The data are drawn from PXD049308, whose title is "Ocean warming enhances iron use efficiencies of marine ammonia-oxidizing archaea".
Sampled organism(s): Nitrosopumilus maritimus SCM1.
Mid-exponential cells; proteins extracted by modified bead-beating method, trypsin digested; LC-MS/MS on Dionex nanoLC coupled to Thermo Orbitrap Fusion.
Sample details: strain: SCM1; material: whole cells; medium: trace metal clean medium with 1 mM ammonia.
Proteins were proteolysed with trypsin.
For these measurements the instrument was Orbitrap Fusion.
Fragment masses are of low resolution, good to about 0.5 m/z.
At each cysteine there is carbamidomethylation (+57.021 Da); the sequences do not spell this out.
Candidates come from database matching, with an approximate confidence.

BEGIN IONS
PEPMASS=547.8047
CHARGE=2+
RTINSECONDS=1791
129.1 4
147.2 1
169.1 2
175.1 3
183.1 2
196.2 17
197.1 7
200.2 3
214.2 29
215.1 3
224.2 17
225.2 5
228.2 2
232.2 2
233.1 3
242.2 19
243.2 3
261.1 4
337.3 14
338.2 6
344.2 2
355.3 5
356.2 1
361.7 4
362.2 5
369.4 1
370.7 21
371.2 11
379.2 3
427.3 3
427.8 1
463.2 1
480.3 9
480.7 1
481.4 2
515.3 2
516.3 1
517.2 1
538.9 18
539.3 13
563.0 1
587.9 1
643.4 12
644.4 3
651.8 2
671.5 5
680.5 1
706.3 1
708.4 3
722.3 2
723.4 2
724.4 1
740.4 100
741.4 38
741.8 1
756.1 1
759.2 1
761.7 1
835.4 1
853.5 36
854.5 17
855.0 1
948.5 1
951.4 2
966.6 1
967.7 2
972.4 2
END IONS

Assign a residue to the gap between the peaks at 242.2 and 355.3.
Observed 113.1, residue mass 113.1, matched to leucine or isoleucine (L/I).

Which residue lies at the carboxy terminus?
Arginine, symbol R.

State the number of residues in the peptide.
It has 9 residues.

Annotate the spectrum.
175.1 (y1 +R), 379.2 (y3 +FG), 480.3 (y4 +T), 643.4 (y5 +Y), 740.4 (y6 +P), 370.7 (y6 2+), 853.5 (y7 +L), 427.3 (y7 2+), 242.2 (b2 +QI), 355.3 (b3 +L), 362.2 (y3-NH3), 722.3 (y6-H2O), 723.4 (y6-NH3), 361.7 (y6-H2O 2+), 224.2 (b2-H2O), 337.3 (b3-H2O), 214.2 (a2 or y2-H2O), 538.9 (precursor-H2O 2+), 356.2 (b3 M+1), 644.4 (y5 M+1), 724.4 (y6-NH3 M+1), 741.4 (y6 M+1), 854.5 (y7 M+1)

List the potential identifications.
QILPYTFGR
Certainty: 0.99

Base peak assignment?
mz=740.4; ion=y6; description=the last 6 residues (PYTFGR), charge 1+

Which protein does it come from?
Small ribosomal subunit protein uS7 (rps7, A9A467), residues 34 to 42.